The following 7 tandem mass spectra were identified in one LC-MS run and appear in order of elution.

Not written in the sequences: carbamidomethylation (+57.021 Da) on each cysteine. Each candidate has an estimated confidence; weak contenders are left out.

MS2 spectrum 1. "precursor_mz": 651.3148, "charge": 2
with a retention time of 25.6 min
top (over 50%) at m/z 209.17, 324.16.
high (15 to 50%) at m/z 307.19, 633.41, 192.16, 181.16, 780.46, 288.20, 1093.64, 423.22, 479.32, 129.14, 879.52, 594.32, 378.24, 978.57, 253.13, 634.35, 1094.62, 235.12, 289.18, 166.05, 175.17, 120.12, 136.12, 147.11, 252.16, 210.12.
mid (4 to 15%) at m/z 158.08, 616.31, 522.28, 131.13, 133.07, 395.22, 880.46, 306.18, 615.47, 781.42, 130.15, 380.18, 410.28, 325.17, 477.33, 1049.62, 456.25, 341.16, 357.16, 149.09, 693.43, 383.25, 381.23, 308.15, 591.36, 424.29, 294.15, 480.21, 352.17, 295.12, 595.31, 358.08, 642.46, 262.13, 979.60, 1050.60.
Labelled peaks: y1-18 129.14; y1 147.11; a2 181.16; b2 209.17; b3-18 306.18; y2 307.19; b3 324.16; y3 378.24; a4 395.22; b4 423.22; b4+i 424.29; y4 479.32; y4+i 480.21; b5 522.28; b6-18 591.36; y5 594.32; y5+i 595.31; precursor-18^2 642.46; y6 693.43; y7 780.46; y7+i 781.42; y8 879.52; y8+i 880.46; y9 978.57; y9+i 979.60; y10 1093.64; y10+i 1094.62
Plausible peptides:
1) AHDVVSVDTACK | 0.99
Calculated monoisotopic mass: 1300.6082 Da; Error: +5.3 ppm; Explained intensity: 56%; Protein: Uncharacterized protein (Tb09.160.1790, Q38FL2)

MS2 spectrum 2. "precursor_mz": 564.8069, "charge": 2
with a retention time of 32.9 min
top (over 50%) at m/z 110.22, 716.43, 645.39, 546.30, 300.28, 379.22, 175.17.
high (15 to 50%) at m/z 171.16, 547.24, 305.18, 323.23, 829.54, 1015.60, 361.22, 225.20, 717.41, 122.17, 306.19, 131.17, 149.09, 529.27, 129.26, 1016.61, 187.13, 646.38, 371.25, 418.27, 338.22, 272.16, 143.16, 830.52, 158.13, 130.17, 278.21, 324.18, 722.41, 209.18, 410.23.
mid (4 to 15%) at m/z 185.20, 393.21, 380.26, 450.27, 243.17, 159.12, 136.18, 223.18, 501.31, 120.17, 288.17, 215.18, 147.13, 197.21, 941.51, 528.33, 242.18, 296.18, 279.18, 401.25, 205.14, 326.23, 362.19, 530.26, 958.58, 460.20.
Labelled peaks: a2 143.16; y1-17 158.13; b2 171.16; y1 175.17; a3 or y2-18 272.16; b3 300.28; y5^2 323.23; y3-17 401.25; y3 418.27; y4-18 528.33; y4-17 529.27; y4-17+i 530.26; y4 546.30; y5 645.39; y5+i 646.38; y6 716.43; y6+i 717.41; y7 829.54; y7+i 830.52; y8-17 941.51; y8 958.58; y9 1015.60; y9+i 1016.61
Plausible peptides:
1) LGELAVQQDR | 0.99
Calculated monoisotopic mass: 1127.5935 Da; Error: +5.1 ppm; Explained intensity: 46%

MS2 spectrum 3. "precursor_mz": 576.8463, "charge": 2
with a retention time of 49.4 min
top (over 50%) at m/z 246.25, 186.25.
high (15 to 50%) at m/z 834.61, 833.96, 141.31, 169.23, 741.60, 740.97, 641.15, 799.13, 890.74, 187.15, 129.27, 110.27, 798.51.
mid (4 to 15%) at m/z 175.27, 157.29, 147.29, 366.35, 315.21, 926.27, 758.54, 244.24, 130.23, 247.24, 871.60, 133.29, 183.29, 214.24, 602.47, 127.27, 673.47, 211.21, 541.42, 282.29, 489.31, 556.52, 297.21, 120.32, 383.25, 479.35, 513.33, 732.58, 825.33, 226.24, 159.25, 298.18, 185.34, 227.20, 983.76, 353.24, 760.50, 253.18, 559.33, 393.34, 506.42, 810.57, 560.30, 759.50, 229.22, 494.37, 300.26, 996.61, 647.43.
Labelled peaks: immonium H 110.27; immonium F 120.32; y1-18 129.27; a2 141.31; y1 147.29; b2 169.23; y2-17 229.22; y2 246.25; b3 282.29; y3 393.34; y4-17 489.31; y4 506.42; y9^2 541.42; b6 647.43; y6 758.54; y6+i 759.50; b7 760.50; y7 871.60
Plausible peptides:
1) APILHDIFVK | 0.99
Calculated monoisotopic mass: 1151.6703 Da; Error: +6.7 ppm; Explained intensity: 33%; Protein: Cytochrome C oxidase subunit VI, putative (Tb10.100.0160, Q38CL0)

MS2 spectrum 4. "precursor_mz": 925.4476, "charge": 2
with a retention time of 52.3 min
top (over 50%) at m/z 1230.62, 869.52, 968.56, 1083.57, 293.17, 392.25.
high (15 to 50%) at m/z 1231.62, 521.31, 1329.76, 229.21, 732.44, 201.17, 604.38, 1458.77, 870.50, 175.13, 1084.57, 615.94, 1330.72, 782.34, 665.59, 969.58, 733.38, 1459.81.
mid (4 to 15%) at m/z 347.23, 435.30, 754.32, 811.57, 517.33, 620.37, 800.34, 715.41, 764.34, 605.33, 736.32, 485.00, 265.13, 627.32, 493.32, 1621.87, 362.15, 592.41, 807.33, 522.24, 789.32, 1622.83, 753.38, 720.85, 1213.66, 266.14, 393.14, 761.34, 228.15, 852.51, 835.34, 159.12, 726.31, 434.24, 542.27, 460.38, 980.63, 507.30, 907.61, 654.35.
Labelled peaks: y1 175.13; a2 201.17; b2 229.21; b3 392.25; b3+i 393.14; y8^2 435.30; y4 460.38; y9^2 485.00; a4 493.32; y5 517.33; b4 521.31; b4+i 522.24; y10^2 542.27; a5 592.41; y6 604.38; y6+i 605.33; y11^2 615.94; b5 620.37; y12^2 665.59; y7-17 715.41; y13-18^2 720.85; y7 732.44; y7+i 733.38; y14^2 811.57; y8-17 852.51; y8 869.52; y8+i 870.50; y9 968.56; y9+i 969.58; y10 1083.57; y10+i 1084.57; y11-17 1213.66; y11 1230.62; y11+i 1231.62; y12 1329.76; y12+i 1330.72; y13 1458.77; y13+i 1459.81; y14 1621.87; y14+i 1622.83
Plausible peptides:
1) DLYEVFDVHQSGGVER | 0.99
Calculated monoisotopic mass: 1848.8642 Da; Error: +8.9 ppm; Explained intensity: 79%; Protein: EF-hand domain-containing protein (Tb03.28C22.770, Q57WB1)

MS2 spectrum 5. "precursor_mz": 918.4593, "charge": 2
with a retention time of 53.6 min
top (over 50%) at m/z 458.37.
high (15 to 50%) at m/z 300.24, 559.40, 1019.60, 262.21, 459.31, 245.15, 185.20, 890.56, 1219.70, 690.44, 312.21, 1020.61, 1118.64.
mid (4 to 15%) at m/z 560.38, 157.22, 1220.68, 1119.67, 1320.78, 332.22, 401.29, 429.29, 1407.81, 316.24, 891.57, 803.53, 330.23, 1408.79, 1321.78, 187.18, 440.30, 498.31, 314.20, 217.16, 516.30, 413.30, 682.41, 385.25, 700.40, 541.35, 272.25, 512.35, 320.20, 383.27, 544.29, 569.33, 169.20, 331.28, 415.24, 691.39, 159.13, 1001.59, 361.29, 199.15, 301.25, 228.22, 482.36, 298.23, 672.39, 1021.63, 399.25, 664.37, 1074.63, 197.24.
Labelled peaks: a2 157.22; b2 185.20; y2-17 245.15; y2 262.21; a3 272.25; b3 300.24; y3 361.29; a4 401.29; b4 429.29; y4-18 440.30; y4 458.37; y4+i 459.31; b5-18 498.31; b5 516.30; y5-18 541.35; y5 559.40; y5+i 560.38; y6-18 672.39; y6 690.44; y6+i 691.39; b7-18 700.40; y7 803.53; y8 890.56; y8+i 891.57; y9-18 1001.59; y9 1019.60; y9+i 1020.61; y10 1118.64; y10+i 1119.67; y11 1219.70; y11+i 1220.68; y12 1320.78; y12+i 1321.78; y13 1407.81; y13+i 1408.79
Plausible peptides:
1) LADESTTVESLMTPVDK | 0.99
Calculated monoisotopic mass: 1834.8870 Da; Error: +9.3 ppm; Explained intensity: 74%; Protein: Inosine-5'-monophosphate dehydrogenase (Tb05.1P6.110, Q57ZS7)

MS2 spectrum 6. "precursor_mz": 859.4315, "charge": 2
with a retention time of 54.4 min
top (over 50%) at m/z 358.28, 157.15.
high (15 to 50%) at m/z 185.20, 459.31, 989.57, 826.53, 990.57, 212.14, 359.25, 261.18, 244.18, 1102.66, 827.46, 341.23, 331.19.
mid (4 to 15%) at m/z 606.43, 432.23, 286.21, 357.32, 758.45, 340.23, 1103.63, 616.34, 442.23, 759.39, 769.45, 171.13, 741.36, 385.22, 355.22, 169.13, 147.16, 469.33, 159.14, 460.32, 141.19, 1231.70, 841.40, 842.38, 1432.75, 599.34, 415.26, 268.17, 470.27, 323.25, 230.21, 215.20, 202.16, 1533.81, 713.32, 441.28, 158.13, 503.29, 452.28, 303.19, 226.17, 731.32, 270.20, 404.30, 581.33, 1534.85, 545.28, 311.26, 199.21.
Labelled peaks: y1 147.16; a2 157.15; b2 185.20; y2-17 244.18; y2 261.18; b3-18 268.17; b3 286.21; y3-18 340.23; y3-17 341.23; b4-18 355.22; y3 358.28; y3+i 359.25; y4-18 441.28; y4-17 442.23; y4 459.31; y4+i 460.32; b5-18 469.33; b6-17 599.34; y5 606.43; b6 616.34; y13-18^2 758.45; y6 769.45; y7 826.53; y7+i 827.46; y8 989.57; y8+i 990.57; y9 1102.66; y9+i 1103.63; y10 1231.70; y12 1432.75; y13 1533.81; y13+i 1534.85
Plausible peptides:
1) AITSNELYGYFTPNK | 0.99
Calculated monoisotopic mass: 1716.8359 Da; Error: +7.3 ppm; Explained intensity: 67%; Protein: Dynein heavy chain, putative (Tb11.02.0760, Q386I6)

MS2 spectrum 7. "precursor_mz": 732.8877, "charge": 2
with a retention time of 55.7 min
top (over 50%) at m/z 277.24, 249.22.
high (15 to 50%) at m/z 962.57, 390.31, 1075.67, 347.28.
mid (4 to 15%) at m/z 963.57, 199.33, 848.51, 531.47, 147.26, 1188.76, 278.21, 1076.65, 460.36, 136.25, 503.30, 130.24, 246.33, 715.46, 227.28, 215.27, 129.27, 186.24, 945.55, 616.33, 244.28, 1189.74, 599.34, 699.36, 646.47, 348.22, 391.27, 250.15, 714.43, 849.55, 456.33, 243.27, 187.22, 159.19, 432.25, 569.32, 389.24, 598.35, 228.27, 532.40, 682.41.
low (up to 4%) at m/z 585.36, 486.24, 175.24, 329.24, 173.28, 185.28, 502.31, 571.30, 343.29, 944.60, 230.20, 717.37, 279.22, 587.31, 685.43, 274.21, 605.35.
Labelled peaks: y1-18 129.27; y1-17 130.24; y1 147.26; y2 246.33; a2 249.22; b2 277.24; y3-18 329.24; y3 347.28; b3 390.31; b3+i 391.27; y4 460.36; b4 503.30; y5 531.47; y5+i 532.40; b5-18 599.34; y6 646.47; b6-18 714.43; y8 848.51; y8+i 849.55; y9-18 944.60; y9-17 945.55; y9 962.57; y9+i 963.57; y10 1075.67; y10+i 1076.65; y11 1188.76; y11+i 1189.74
Plausible peptides:
1) FELLNDSDALTVK | 0.99
Calculated monoisotopic mass: 1463.7508 Da; Error: +6.9 ppm; Explained intensity: 69%; Protein: C2 domain-containing protein (Tb07.28B13.500, Q57WH0)

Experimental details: The specimen is from Trypanosoma brucei. The study asks how the organizer protein RESC14 shapes protein interactions within the RNA editing substrate binding complex in Trypanosoma brucei mitochondria. RESC6 and RESC8 were TurboID-tagged in a RESC14 RNAi background, biotinylated mitochondrial proteins were pulled down with streptavidin, and the parental 29-13 cells served as the negative control. Sample details: strain: procyclic form 29-13; material: mitochondrial extract; extract: streptavidin pulldown of biotinylated proteins; genotype: parental (no TurboID). Cleaved with trypsin. Fragmentation was carried out by HCD, with Orbitrap Fusion Lumos as the instrument. Fragment masses are of low resolution, good to about 0.5 m/z.